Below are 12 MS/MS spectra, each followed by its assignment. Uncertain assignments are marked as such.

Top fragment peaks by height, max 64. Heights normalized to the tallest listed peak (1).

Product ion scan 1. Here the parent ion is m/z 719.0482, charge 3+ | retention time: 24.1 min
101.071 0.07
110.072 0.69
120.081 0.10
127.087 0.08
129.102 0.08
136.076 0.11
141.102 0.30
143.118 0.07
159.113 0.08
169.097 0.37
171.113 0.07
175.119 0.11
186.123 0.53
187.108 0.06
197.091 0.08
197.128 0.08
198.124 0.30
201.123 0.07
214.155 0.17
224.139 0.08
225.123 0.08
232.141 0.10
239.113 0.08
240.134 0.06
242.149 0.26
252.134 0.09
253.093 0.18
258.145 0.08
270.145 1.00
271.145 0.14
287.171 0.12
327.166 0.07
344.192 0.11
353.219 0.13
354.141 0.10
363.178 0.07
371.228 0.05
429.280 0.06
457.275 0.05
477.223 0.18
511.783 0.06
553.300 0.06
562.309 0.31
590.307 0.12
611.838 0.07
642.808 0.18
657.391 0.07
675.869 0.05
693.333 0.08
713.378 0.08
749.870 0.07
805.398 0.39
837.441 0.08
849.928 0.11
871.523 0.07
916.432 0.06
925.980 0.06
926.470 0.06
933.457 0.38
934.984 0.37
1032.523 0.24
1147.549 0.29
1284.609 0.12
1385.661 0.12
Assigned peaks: 175.119 = y1 +R, 232.141 = y2 +G, 363.178 = y3 +M, 477.223 = y4 +N, 239.113 = y4^2+, 590.307 = y5 +L, 805.398 = y7 +SQ, 933.457 = y8 +Q, 1032.523 = y9 +V, 1147.549 = y10 +D, 1284.609 = y11 +H, 642.808 = y11^2+, 1385.661 = y12 +T, 693.333 = y12^2+, 749.870 = y13^2+ +L, 849.928 = y15^2+ +SI, 934.984 = y17^2+ +GL, 287.171 = b2 +TK(cam), 344.192 = b3 +G, 457.275 = b4 +L, 657.391 = b6 +SI, 871.523 = b8 +LT, 562.309 = b10^2+ +HD, 611.838 = b11^2+ +V, 675.869 = b12^2+ +Q, 916.432 = y8-NH3, 925.980 = y17-H2O^2+, 926.470 = y17-NH3^2+, 270.145 = b2-NH3, 327.166 = b3-NH3, 553.300 = b10-H2O^2+, 429.280 = a4, 143.118 = internal GL-CO, 171.113 = internal GL, 201.123 = internal LS, 214.155 = internal QL-CO, 240.134 = internal GLS-H2O, 242.149 = internal QL, 253.093 = internal HD, 258.145 = internal GLS, 354.141 = internal THD, 371.228 = internal GLSI, 101.071 = Q immonium, 110.072 = H immonium
Candidates, best first:
  TK(cam)GLSILTHDVQSQLNMGR (0.75)

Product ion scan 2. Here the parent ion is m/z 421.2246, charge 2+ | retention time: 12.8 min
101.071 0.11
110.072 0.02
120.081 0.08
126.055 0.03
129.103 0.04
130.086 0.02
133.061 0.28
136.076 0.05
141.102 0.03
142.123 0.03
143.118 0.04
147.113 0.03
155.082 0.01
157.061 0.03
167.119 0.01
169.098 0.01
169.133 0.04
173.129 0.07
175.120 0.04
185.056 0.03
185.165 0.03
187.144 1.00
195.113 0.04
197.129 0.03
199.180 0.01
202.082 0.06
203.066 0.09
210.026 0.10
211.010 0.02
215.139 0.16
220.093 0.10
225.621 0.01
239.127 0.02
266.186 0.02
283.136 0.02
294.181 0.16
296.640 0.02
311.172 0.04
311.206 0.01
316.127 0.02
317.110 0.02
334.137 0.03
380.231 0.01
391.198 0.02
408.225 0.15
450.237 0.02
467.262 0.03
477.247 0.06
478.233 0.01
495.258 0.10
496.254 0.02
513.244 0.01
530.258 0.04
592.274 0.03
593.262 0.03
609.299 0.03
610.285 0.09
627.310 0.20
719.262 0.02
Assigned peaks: 133.061 = y1 +N, 220.093 = y2 +S, 334.137 = y3 +N, 530.258 = y5 +PV, 627.310 = y6 +P, 215.139 = b2 +TL, 202.082 = y2-H2O, 203.066 = y2-NH3, 316.127 = y3-H2O, 317.110 = y3-NH3, 609.299 = y6-H2O, 610.285 = y6-NH3, 197.129 = b2-H2O, 294.181 = b3-H2O, 187.144 = a2, 167.119 = internal PP-CO, 195.113 = internal PP, 311.172 = internal PVN, 408.225 = internal PPVN, 495.258 = internal PPVNS
Candidates, best first:
  TLPPVNSN (0.99)
Monoisotopic mass: 840.4341 Da | Error: +0.6 ppm | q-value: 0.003 | Peptide ends: one end was not made by the enzyme | Order not fixed by the main ion series: T1-L2, P4-V5

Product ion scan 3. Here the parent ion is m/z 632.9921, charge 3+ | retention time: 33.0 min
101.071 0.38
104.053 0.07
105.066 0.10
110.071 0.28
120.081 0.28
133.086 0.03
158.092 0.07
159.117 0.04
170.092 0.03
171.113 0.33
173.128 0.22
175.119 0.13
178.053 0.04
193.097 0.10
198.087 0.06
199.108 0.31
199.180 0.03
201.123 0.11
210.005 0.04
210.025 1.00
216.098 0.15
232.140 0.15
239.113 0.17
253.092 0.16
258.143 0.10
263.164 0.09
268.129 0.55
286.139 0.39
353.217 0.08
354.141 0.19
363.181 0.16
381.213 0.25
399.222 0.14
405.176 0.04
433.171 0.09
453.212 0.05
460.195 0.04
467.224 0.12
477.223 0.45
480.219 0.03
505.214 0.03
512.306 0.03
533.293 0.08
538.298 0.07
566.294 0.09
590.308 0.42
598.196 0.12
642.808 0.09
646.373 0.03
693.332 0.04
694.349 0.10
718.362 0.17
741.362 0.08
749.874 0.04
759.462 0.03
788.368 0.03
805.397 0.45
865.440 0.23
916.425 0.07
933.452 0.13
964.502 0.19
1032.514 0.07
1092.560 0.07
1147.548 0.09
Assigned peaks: 175.119 = y1 +R, 232.140 = y2 +G, 363.181 = y3 +M, 477.223 = y4 +N, 239.113 = y4^2+, 590.308 = y5 +L, 718.362 = y6 +Q, 805.397 = y7 +S, 933.452 = y8 +Q, 1032.514 = y9 +V, 1147.548 = y10 +D, 642.808 = y11^2+ +H, 693.332 = y12^2+ +T, 749.874 = y13^2+ +L, 199.108 = b2 +(fo)-GL, 286.139 = b3 +S, 399.222 = b4 +I, 512.306 = b5 +L, 865.440 = b8 +THD, 964.502 = b9 +V, 1092.560 = b10 +Q, 158.092 = y1-NH3, 460.195 = y4-NH3, 788.368 = y7-NH3, 916.425 = y8-NH3, 741.362 = y13-NH3^2+, 268.129 = b3-H2O, 381.213 = b4-H2O, 171.113 = a2, 258.143 = a3, 173.128 = internal LS-CO, 198.087 = internal QS-H2O, 201.123 = internal LS, 216.098 = internal QS, 253.092 = internal HD, 354.141 = internal THD, 467.224 = internal LTHD, 480.219 = internal HDVQ, 101.071 = Q immonium, 104.053 = M immonium, 110.071 = H immonium
Candidates, best first:
  (fo)-GLSILTHDVQSQLNMGR (0.80)
  GLS(fo)ILTHDVQSQLNMGR (0.10)
These differ only in where the modification sits.

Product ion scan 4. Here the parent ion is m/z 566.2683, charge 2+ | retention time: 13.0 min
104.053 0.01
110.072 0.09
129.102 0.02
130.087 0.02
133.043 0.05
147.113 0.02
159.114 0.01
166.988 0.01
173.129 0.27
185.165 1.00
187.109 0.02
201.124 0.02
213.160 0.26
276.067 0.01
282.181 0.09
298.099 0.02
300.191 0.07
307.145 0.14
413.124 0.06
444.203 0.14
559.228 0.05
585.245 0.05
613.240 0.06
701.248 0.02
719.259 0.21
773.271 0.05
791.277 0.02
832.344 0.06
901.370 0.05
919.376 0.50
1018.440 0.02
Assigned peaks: 147.113 = y1 +K, 307.145 = y2 +C(cam), 444.203 = y3 +H, 559.228 = y4 +D, 832.344 = y6 +VC(pam), 919.376 = y7 +S, 1018.440 = y8 +V, 213.160 = b2 +LV, 300.191 = b3 +S, 129.102 = y1-H2O, 130.087 = y1-NH3, 901.370 = y7-H2O, 282.181 = b3-H2O, 185.165 = a2, 159.114 = internal VS-CO, 187.109 = internal VS, 298.099 = internal HC(cam), 413.124 = internal DHC(cam), 110.072 = H immonium, 133.043 = C(cam) immonium
Candidates, best first:
  LVSVC(pam)DHC(cam)K (0.70)

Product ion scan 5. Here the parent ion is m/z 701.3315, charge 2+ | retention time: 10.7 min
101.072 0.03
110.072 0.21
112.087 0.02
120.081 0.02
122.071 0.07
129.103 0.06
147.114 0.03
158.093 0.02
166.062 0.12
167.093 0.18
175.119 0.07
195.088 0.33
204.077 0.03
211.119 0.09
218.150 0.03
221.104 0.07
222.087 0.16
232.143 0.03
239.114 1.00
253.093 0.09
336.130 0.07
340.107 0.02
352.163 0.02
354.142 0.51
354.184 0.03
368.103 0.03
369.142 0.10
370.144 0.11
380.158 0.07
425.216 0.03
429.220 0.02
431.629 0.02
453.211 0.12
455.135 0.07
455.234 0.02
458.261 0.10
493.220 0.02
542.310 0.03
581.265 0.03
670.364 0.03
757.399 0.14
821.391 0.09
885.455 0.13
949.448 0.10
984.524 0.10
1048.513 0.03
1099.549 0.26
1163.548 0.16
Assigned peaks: 175.119 = y1 +R, 232.143 = y2 +G, 493.220 = y4 +NM(ox), 821.391 = y7 +SQL, 949.448 = y8 +Q, 1048.513 = y9 +V, 1163.548 = y10 +D, 239.114 = b2 +TH, 354.142 = b3 +D, 453.211 = b4 +V, 581.265 = b5 +Q, 158.093 = y1-NH3, 429.220 = y4-CH4SO, 670.364 = y6-CH4SO, 757.399 = y7-CH4SO, 885.455 = y8-CH4SO, 984.524 = y9-CH4SO, 1099.549 = y10-CH4SO, 221.104 = b2-H2O, 336.130 = b3-H2O, 211.119 = a2, 425.216 = a4, 253.093 = internal HD, 352.163 = internal HDV, 101.072 = Q immonium, 110.072 = H immonium, 112.087 = R-NH3 immonium
Candidates, best first:
  THDVQSQLNM(ox)GR (0.99)
Monoisotopic mass: 1400.6467 Da | Error: +1.3 ppm | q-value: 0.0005 | Peptide ends: one end was not made by the enzyme | Order not fixed by the main ion series: T1-H2, S6-L8, N9-M10

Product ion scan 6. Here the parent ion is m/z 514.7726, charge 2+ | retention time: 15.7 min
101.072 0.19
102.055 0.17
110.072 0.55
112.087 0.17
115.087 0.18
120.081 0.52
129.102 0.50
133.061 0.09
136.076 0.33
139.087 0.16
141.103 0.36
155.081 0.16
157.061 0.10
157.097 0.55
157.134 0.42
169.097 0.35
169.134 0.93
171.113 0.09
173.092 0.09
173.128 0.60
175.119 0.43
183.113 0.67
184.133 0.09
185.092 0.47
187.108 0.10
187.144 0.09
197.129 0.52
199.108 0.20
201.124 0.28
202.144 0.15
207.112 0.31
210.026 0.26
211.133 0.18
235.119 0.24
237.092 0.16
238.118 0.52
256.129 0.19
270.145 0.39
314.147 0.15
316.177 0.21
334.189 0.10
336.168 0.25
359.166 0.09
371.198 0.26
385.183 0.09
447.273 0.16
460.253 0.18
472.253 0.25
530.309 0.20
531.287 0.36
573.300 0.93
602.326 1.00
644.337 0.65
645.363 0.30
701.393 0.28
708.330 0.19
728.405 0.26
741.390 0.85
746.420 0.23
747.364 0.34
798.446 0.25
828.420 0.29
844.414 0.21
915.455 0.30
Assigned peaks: 175.119 = y1 +R, 359.166 = y3 +N(-nh3)S, 472.253 = y4 +L, 573.300 = y5 +T, 644.337 = y6 +A, 741.390 = y7 +P, 371.198 = y7^2+, 828.420 = y8 +S, 915.455 = y9 +S, 201.124 = b2 +LS, 183.113 = b2-H2O, 270.145 = b3-H2O, 173.128 = a2, 238.118 = internal SPA-H2O, 256.129 = internal SPA, 112.087 = R-NH3 immonium
Candidates, best first:
  LSSPATLN(-nh3)SR (0.70)

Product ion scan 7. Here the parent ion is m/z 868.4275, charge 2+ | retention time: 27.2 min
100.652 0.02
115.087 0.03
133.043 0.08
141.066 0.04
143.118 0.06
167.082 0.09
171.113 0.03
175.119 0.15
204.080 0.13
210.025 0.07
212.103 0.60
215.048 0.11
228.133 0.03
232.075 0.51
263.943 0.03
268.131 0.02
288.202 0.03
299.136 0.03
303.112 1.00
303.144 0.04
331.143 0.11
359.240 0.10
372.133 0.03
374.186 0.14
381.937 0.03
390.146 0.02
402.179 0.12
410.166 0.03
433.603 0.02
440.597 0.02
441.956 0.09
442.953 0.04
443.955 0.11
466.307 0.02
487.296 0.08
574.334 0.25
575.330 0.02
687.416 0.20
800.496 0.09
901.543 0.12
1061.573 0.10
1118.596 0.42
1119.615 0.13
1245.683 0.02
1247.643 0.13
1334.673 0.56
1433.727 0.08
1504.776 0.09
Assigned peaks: 175.119 = y1 +R, 288.202 = y2 +L, 359.240 = y3 +A, 487.296 = y4 +Q, 574.334 = y5 +S, 687.416 = y6 +L, 800.496 = y7 +L, 901.543 = y8 +T, 1061.573 = y9 +C(cam), 1118.596 = y10 +G, 1247.643 = y11 +E, 1334.673 = y12 +S, 1433.727 = y13 +V, 1504.776 = y14 +A, 232.075 = b2 +AC(cam), 303.112 = b3 +A, 402.179 = b4 +V, 204.080 = a2, 374.186 = a4, 143.118 = internal AV-CO, 171.113 = internal AV, 331.143 = internal C(cam)AV, 133.043 = C(cam) immonium
Candidates, best first:
  AC(cam)AVSEGC(cam)TLLSQALR (0.99)
Monoisotopic mass: 1734.8393 Da | Error: +0.7 ppm | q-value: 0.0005 | Peptide ends: one end was not made by the enzyme | Order not fixed by the main ion series: A1-C2

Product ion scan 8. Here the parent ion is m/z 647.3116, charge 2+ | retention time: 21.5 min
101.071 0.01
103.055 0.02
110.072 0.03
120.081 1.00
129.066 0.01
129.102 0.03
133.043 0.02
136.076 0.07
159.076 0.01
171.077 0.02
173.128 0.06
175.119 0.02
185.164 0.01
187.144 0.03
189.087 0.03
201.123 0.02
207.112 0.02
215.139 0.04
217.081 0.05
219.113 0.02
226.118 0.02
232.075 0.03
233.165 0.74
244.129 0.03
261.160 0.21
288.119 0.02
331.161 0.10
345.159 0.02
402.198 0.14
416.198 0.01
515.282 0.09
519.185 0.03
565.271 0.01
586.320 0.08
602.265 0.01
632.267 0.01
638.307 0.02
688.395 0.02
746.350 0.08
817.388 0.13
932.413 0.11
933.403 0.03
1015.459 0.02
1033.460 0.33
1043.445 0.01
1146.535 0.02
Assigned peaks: 244.129 = y2 +D(-h2o)K, 331.161 = y3 +S, 402.198 = y4 +A, 515.282 = y5 +L, 586.320 = y6 +A, 746.350 = y7 +C(cam), 817.388 = y8 +A, 932.413 = y9 +D, 1033.460 = y10 +T, 1146.535 = y11 +L, 261.160 = b2 +FL, 129.102 = y1-H2O, 226.118 = y2-H2O, 1015.459 = y10-H2O, 233.165 = a2, 638.307 = prec-H2O^2+, 159.076 = internal AS, 187.144 = internal LT-CO, 189.087 = internal TD-CO, 215.139 = internal LT, 217.081 = internal TD, 232.075 = internal AC(cam), 288.119 = internal TDA, 345.159 = internal C(cam)AL, 416.198 = internal AC(cam)AL, 120.081 = F immonium, 133.043 = C(cam) immonium
Candidates, best first:
  FLTDAC(cam)ALASD(-h2o)K (0.90)
Monoisotopic mass: 1292.6071 Da | Error: +1.2 ppm | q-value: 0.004 | Order not fixed by the main ion series: D11-K12

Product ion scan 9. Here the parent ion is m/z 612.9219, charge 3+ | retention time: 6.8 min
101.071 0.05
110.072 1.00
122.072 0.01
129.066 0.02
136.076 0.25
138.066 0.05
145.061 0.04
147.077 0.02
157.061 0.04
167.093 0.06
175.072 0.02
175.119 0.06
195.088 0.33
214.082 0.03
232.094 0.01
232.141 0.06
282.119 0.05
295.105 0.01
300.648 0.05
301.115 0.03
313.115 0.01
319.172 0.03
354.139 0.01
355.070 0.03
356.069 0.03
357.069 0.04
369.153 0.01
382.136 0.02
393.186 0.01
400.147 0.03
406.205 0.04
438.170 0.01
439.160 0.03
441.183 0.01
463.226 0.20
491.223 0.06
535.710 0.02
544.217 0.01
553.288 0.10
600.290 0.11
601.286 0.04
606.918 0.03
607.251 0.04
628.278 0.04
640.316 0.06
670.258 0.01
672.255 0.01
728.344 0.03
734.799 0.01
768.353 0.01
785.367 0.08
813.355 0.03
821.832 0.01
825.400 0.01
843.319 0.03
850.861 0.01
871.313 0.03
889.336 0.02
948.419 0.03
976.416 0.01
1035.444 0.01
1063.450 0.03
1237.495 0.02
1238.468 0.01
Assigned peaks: 175.119 = y1 +R, 319.172 = y3 +GS, 406.205 = y4 +S, 463.226 = y5 +G, 600.290 = y6 +H, 300.648 = y6^2+, 728.344 = y7 +Q, 785.367 = y8 +G, 393.186 = y8^2+, 948.419 = y9 +Y, 1063.450 = y10 +S(fo), 734.799 = y15^2+, 821.832 = y17^2+ +SS, 195.088 = b2 +HG, 282.119 = b3 +S, 369.153 = b4 +S, 889.336 = b10, 438.170 = b5-H2O, 871.313 = b10-H2O, 167.093 = a2, 606.918 = prec-H2O^3+, 607.251 = prec-NH3^3+, 145.061 = internal GS, 147.077 = internal SS-CO, 157.061 = internal SS-H2O, 175.072 = internal SS, 214.082 = internal GSS-H2O, 232.094 = internal GSS, 101.071 = Q immonium, 110.072 = H immonium, 136.076 = Y immonium
Candidates, best first:
  HGSSSGSSSS(fo)YGQHGSGSR (0.40)
  HGSSSGS(fo)SSSYGQHGSGSR (0.15)
  HGSSSGSS(fo)SSYGQHGSGSR (0.15)
  HGSSSGSSS(fo)SYGQHGSGSR (0.15)
These differ only in where the modification sits.

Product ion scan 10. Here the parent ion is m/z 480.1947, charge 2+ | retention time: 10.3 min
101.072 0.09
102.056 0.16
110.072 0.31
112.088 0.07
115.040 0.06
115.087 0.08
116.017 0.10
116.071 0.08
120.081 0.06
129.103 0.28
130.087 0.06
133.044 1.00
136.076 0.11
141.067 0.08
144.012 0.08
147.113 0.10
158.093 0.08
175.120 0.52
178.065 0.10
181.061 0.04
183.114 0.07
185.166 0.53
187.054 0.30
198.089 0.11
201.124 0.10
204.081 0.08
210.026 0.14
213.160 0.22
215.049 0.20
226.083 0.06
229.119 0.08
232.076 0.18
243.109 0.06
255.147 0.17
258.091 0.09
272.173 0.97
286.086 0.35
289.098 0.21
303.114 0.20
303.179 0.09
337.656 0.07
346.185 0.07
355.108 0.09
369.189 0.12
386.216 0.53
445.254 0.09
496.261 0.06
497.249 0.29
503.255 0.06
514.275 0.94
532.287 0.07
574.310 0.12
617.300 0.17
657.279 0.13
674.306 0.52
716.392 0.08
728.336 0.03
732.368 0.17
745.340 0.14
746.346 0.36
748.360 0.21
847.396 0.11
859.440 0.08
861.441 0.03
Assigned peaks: 175.120 = y1 +R, 272.173 = y2 +P, 386.216 = y3 +N, 514.275 = y4 +Q, 674.306 = y5 +C(cam), 337.656 = y5^2+, 745.340 = y6 +A, 215.049 = b2 +C(pyrocam)A, 286.086 = b3 +A, 158.093 = y1-NH3, 255.147 = y2-NH3, 369.189 = y3-NH3, 496.261 = y4-H2O, 497.249 = y4-NH3, 657.279 = y5-NH3, 116.017 = a1, 187.054 = a2, 258.091 = a3, 204.081 = internal AC(cam)-CO, 232.076 = internal AC(cam), 243.109 = internal QN, 289.098 = internal C(cam)Q, 303.114 = internal AAC(cam), 101.072 = Q immonium, 112.088 = R-NH3 immonium, 133.044 = C(cam) immonium
Candidates, best first:
  C(pyrocam)AAC(cam)QNPR (0.75)

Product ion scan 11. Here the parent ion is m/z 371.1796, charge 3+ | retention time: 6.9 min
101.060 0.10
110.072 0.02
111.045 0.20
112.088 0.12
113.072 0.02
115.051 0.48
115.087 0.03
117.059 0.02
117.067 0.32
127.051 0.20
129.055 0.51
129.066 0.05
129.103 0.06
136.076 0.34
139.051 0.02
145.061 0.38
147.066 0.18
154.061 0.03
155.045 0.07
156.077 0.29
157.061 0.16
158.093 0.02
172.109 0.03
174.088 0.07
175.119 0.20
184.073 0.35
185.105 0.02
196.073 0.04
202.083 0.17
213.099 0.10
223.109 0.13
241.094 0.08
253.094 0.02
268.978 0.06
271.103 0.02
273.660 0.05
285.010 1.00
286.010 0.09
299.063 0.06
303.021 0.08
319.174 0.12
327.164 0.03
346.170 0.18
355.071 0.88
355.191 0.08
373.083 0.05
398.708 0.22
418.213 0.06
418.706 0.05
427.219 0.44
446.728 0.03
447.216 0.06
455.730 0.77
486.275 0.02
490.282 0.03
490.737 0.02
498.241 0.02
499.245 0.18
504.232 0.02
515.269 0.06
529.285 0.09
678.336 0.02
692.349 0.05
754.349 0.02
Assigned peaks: 175.119 = y1 +R, 319.174 = y3 +GS, 273.660 = y5^2+ +GR(me), 355.191 = y6^2+ +Y, 398.708 = y7^2+ +S, 427.219 = y8^2+ +G, 455.730 = y9^2+ +G, 499.245 = y10^2+ +S, 115.051 = b2 +GG, 202.083 = b3 +S, 158.093 = y1-NH3, 529.285 = y5-NH3, 692.349 = y6-NH3, 418.213 = y8-H2O^2+, 418.706 = y8-NH3^2+, 446.728 = y9-H2O^2+, 447.216 = y9-NH3^2+, 490.737 = y10-NH3^2+, 184.073 = b3-H2O, 241.094 = b4-H2O, 174.088 = a3, 117.067 = internal GS-CO, 127.051 = internal GS-H2O, 145.061 = internal GS, 112.088 = R-NH3 immonium, 136.076 = Y immonium
Candidates, best first:
  GGSGGSYGR(me)GSR (0.85)
Monoisotopic mass: 1110.5166 Da | Error: +0.3 ppm | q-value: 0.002 | Order not fixed by the main ion series: G8-R9, G10-S11

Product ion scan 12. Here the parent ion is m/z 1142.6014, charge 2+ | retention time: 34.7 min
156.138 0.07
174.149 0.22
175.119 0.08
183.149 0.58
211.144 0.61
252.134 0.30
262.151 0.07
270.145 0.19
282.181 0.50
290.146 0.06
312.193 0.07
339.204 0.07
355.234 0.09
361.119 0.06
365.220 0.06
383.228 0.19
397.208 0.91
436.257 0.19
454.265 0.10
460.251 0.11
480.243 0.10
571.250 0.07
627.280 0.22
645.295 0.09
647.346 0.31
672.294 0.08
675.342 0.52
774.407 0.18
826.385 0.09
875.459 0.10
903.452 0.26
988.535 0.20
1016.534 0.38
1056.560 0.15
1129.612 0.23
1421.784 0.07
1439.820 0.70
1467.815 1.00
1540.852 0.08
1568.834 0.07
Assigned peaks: 175.119 = y1 +R, 290.146 = y2 +S(fo), 460.251 = y4 +GL, 675.342 = y6 +SQ, 774.407 = y7 +V, 903.452 = y8 +E, 1016.534 = y9 +L, 1129.612 = y10 +L, 1467.815 = y13 +PQL, 1056.560 = y19^2+, 270.145 = b3 +ATP, 383.228 = b4 +L, 454.265 = b5 +A, 252.134 = b3-H2O, 365.220 = b4-H2O, 436.257 = b5-H2O, 355.234 = a4, 183.149 = internal PL-CO, 211.144 = internal PL, 282.181 = internal PLA, 312.193 = internal TPL, 339.204 = internal PQL, 397.208 = internal PLAD, 645.295 = internal PLADM(ox)T
Candidates, best first:
  ATPLADM(ox)TPQLLLEVSQGLS(fo)R (0.80)

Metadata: Sample origin: Homo sapiens. Digestion: trypsin. The instrument in this experiment was Orbitrap Fusion Lumos; ions were fragmented by HCD.